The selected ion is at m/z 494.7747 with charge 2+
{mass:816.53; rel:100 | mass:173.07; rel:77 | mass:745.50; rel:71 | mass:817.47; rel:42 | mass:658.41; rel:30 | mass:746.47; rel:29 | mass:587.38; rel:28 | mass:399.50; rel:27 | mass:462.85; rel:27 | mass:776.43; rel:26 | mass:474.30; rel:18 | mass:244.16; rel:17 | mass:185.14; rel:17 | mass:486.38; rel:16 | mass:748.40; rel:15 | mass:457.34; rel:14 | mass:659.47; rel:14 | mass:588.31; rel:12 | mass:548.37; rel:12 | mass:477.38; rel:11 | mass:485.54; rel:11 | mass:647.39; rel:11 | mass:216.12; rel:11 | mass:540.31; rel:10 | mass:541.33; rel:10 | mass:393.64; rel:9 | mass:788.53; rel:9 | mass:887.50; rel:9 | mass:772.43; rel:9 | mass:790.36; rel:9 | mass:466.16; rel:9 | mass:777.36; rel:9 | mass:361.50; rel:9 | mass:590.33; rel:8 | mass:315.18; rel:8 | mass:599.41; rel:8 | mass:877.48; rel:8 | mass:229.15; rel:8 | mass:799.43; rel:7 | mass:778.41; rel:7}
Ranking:
- TAASALNNVK | confident, 99%
Mods: none; Molecular formula: C41H73N13O15; Calculated monoisotopic mass: 987.5349 Da; Mass error: -0.1 ppm; Explained intensity: 62%; Backbone bonds with an ion: 6 of 9; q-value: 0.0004; Measured neutral mass: 987.535 Da; Residues whose order the peaks leave open: N7-K10
Labelled peaks: b2 at 173.07, a3 at 216.12, y2-NH3 at 229.15, b3 at 244.16, y4-NH3 at 457.34, y4 at 474.30, y5 at 587.38, y5 isotope at 588.31, y6 at 658.41, y6 isotope at 659.47, y7 at 745.50, y7 isotope at 746.47, y8-NH3 at 799.43, y8 at 816.53, y8 isotope at 817.47, y9 at 887.50

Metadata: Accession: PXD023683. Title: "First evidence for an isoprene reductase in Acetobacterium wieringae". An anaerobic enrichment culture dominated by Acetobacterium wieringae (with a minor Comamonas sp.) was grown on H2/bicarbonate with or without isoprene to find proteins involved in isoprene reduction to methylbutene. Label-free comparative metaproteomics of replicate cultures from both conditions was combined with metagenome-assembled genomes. The sample: organism: enrichment culture (Acetobacterium wieringae and Comamonas sp.); material: cells; medium: H2/bicarbonate minimal medium; treatment: no isoprene; time: 10 days. The protease here was trypsin. Instrument = Orbitrap Fusion Lumos; fragmentation = HCD. Fragments were measured at unit resolution, so match them within 0.5 m/z.